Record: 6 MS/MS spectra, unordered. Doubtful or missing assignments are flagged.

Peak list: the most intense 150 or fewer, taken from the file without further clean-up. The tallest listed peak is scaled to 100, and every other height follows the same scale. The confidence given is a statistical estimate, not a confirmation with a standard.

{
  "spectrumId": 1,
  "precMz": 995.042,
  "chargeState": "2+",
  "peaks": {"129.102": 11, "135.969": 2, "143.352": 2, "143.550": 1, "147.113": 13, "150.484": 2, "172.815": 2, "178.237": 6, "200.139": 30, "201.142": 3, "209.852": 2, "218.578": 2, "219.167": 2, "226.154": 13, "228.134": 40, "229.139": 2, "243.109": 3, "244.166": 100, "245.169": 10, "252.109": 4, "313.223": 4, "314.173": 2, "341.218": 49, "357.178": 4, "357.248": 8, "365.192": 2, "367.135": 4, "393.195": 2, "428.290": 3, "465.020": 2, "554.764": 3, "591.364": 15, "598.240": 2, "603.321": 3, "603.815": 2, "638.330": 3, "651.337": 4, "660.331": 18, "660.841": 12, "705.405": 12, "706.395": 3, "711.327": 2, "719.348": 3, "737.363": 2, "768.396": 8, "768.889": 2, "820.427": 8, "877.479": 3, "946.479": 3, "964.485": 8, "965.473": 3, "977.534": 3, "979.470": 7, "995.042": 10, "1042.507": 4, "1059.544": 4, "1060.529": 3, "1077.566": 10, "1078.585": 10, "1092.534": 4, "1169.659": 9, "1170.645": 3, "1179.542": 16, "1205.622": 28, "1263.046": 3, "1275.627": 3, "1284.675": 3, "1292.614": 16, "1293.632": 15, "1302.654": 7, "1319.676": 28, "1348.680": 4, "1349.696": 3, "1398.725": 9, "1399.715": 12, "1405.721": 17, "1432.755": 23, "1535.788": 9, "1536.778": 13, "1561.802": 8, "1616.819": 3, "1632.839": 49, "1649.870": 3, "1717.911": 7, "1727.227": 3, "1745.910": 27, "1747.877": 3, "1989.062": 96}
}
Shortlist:
1. NLIIHNN(+0.98)GSIQNIEAIPK	99%
Source protein: Ribonucleoside-diphosphate reductase (LOC113497121, A0A7E5VVK6)
Residues: 664-681
Order not shown by the fragments: N1-L2, G8-S9
Marked peaks: 129.102 -> y1-H2O, 147.113 -> y1, 200.139 -> a2, 201.142 -> a2 13C, 226.154 -> y2-H2O, 228.134 -> b2, 229.139 -> b2 13C, 243.109 -> int. QN, 244.166 -> y2, 245.169 -> y2 13C, 252.109 -> int. HN, 313.223 -> a3, 314.173 -> int. IEA, 341.218 -> b3, 357.178 -> int. NIE, 357.248 -> y3, 365.192 -> int. IHN, 367.135 -> int. HNN(+0.98), 428.290 -> y4, 591.364 -> b5, 603.321 -> b11++, 651.337 -> b12-H2O++, 660.331 -> b12++, 705.405 -> b6, 768.396 -> y14++, 820.427 -> b7, 946.479 -> b9-H2O, 964.485 -> b9, 995.042 -> p++, 1059.544 -> b10-H2O, 1060.529 -> b10-NH3, 1077.566 -> b10, 1169.659 -> y11, 1205.622 -> b11, 1284.675 -> y12, 1302.654 -> b12-NH3, 1319.676 -> b12, 1398.725 -> y13, 1432.755 -> b13, 1535.788 -> y14, 1561.802 -> b14, 1632.839 -> b15, 1745.910 -> b16

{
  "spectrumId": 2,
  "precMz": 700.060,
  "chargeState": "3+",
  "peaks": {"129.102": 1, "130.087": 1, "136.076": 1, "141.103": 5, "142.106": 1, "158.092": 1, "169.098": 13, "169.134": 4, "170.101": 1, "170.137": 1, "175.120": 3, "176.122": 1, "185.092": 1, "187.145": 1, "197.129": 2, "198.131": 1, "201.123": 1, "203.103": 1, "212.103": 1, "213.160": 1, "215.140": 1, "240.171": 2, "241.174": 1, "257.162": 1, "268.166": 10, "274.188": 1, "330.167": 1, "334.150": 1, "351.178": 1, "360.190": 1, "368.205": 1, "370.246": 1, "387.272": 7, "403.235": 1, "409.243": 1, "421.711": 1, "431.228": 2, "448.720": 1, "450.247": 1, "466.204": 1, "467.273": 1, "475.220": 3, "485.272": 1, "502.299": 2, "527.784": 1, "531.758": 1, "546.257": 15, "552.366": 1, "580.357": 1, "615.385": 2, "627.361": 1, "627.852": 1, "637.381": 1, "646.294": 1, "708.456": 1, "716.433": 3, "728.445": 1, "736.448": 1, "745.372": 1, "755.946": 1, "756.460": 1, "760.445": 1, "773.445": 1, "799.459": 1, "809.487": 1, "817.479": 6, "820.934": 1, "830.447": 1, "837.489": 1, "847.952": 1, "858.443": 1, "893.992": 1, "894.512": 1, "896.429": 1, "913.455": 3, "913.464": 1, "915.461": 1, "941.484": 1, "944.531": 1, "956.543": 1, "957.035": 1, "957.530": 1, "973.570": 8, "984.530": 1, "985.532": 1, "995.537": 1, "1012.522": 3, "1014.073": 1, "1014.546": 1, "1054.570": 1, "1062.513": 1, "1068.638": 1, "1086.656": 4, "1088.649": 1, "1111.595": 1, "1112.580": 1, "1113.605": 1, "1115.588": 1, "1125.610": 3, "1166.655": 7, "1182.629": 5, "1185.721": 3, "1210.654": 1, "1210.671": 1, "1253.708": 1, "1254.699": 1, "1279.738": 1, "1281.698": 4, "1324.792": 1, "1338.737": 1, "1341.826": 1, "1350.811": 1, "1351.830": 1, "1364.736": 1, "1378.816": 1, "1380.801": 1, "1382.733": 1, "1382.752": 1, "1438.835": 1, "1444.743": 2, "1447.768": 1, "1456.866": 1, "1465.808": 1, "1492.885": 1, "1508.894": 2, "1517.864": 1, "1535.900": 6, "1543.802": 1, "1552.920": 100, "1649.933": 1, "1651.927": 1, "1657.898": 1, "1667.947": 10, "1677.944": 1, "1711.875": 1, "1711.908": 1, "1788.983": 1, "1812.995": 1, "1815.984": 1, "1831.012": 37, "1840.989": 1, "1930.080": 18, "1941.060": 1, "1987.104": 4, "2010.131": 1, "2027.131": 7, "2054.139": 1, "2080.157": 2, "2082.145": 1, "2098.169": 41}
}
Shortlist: no confident match

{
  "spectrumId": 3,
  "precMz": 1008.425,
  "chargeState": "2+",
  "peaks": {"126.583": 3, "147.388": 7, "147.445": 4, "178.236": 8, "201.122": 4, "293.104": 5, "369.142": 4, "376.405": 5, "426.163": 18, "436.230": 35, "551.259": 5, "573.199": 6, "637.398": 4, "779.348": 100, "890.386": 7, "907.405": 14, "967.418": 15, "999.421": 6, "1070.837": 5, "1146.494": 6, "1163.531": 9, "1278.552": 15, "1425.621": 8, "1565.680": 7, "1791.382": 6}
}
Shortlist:
1. QEQGM(+15.99)FDQQQPMDGGFR isolated at M+1	90%
Source protein: Hrp65 protein-like (LOC113497793, A0A7E5VYF5)
Residues: 604-620
Order not shown by the fragments: Q1-M5, P11-M12, G14-R17
Marked peaks: 369.142 -> b3-NH3, 426.163 -> b4-NH3, 436.230 -> y4, 551.259 -> y5, 573.199 -> b5-NH3, 779.348 -> y7, 890.386 -> y8-NH3, 907.405 -> y8, 999.421 -> p-NH3++, 1146.494 -> y10-NH3, 1163.531 -> y10, 1278.552 -> y11, 1425.621 -> y12, 1565.680 -> y14-CH4SO

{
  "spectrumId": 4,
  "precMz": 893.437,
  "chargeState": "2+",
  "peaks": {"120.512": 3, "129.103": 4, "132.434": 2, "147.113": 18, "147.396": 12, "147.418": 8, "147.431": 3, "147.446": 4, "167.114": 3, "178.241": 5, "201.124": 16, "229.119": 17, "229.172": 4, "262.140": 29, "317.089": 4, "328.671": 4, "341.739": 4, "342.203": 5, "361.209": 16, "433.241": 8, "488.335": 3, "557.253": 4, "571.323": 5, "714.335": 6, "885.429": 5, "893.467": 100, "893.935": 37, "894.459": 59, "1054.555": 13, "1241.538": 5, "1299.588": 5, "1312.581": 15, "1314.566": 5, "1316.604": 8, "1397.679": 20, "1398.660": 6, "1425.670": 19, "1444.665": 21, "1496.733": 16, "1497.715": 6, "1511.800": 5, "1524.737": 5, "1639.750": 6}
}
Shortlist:
1. DLIQQNEYSQALVDK, carrying a sodium ion in place of a proton (+21.982 Da) at an undetermined site	90%
Source protein: Ribosome-binding protein 1-like isoform X1 (LOC113504836, A0A7E5WSG9)
Residues: 804-818
Marked peaks: 129.103 -> y1-H2O, 147.113 -> y1, 201.124 -> a2, 229.119 -> b2, 262.140 -> y2, 342.203 -> b3, 361.209 -> y3, 714.335 -> y12-NH3++, 1241.538 -> b10, 1299.588 -> y11-NH3, 1312.581 -> b11, 1316.604 -> y11, 1397.679 -> a12, 1425.670 -> b12, 1444.665 -> y12, 1496.733 -> a13, 1524.737 -> b13, 1639.750 -> b14

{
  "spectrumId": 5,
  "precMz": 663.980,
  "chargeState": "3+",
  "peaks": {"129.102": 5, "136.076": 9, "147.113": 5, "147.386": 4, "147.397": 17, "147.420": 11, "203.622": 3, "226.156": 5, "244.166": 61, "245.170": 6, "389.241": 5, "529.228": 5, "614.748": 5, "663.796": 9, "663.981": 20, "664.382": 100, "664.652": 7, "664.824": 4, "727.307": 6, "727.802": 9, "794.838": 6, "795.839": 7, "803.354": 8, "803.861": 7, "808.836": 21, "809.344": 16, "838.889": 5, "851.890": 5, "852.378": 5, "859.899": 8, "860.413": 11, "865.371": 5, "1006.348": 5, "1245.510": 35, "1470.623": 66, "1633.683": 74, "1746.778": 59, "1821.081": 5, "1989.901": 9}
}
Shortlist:
1. (+43.01)-RVDDDEDRSNPQYIPK	40%
2. something unlisted	60%
Marked peaks: 129.102 -> y1-H2O, 136.076 -> Y immonium, 147.113 -> y1, 226.156 -> y2-H2O, 244.166 -> y2, 245.170 -> y2 13C, 614.748 -> b10-NH3++, 663.981 -> p+++, 727.307 -> b12-NH3++, 727.802 -> b12-NH3++ 13C, 808.836 -> b13-NH3++, 809.344 -> b13-NH3++ 13C, 865.371 -> b14-NH3++, 1245.510 -> b10, 1470.623 -> b12, 1633.683 -> b13, 1746.778 -> b14

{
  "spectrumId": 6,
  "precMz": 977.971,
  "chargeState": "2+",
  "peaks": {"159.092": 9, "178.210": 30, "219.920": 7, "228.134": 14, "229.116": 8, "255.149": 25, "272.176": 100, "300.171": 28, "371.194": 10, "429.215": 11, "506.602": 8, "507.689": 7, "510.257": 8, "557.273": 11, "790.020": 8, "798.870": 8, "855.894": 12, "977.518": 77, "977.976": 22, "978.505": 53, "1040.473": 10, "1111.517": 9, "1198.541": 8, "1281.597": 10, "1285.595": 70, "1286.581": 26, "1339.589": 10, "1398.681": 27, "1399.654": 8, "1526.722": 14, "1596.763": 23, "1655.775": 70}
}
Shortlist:
1. WIEQLSSDETKQEIQV plus a sodium ion in place of a proton (+21.982 Da), site not determined	90%
Source protein: Thioredoxin, mitochondrial (LOC113496825, A0A7E5VUG8)
Residues: 135-150
Marked peaks: 159.092 -> W immonium, 228.134 -> y2-H2O, 229.116 -> y2-NH3, 272.176 -> a2, 300.171 -> b2, 371.194 -> int. IEQ, 429.215 -> b3, 510.257 -> y4, 557.273 -> b4, 798.870 -> b13++, 977.976 -> p++, 1111.517 -> y9, 1198.541 -> y10, 1285.595 -> y11, 1398.681 -> y12, 1526.722 -> y13, 1655.775 -> y14

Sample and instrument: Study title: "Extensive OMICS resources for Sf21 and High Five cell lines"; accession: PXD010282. Species in the dataset: Spodoptera frugiperda and Trichoplusia ni. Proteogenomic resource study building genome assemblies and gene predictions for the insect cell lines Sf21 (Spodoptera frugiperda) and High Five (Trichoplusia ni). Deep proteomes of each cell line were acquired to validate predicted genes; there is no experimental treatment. Digestion protease: trypsin. Multiply charged fragments may be listed at their singly charged m/z, since the data were charge-deconvoluted.